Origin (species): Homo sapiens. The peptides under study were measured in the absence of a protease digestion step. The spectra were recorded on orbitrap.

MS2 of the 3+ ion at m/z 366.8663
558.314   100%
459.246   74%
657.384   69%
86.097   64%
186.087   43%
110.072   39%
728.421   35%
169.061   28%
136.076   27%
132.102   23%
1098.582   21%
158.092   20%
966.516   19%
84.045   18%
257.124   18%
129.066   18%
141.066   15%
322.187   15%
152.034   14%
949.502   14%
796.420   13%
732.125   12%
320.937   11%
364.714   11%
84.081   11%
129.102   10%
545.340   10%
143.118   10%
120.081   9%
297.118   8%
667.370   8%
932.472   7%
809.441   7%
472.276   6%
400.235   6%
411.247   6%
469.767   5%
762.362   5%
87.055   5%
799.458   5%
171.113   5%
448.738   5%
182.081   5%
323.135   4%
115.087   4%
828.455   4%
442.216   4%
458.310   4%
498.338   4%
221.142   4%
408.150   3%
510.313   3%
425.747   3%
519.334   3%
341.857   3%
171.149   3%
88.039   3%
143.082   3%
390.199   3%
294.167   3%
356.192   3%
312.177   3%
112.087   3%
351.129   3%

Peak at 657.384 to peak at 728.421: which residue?
The gap is 71.037, which matches alanine (A), residue mass 71.037.

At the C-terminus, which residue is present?
F, phenylalanine.

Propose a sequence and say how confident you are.
* GQNAAVVHRF (confidence 0.99)

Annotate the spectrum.
322.187 (y2); 459.246 (y3); 558.314 (y4); 657.384 (y5); 728.421 (y6); 364.714 (y6 2+); 799.458 (y7); 400.235 (y7 2+); 186.087 (b2); 442.216 (y3-NH3); 448.738 (y8-NH3 2+); 169.061 (b2-NH3); 158.092 (a2); 1098.582 (precursor); 115.087 (int(AA-CO)); 143.082 (int(AA)); 143.118 (int(AV-CO)); 171.113 (int(AV)); 257.124 (int(NAA)); 294.167 (int(HR)); 356.192 (int(NAAV)); 84.045 (imm. Q-NH3); 87.055 (imm. N); 110.072 (imm. H); 112.087 (imm. R-NH3); 120.081 (imm. F)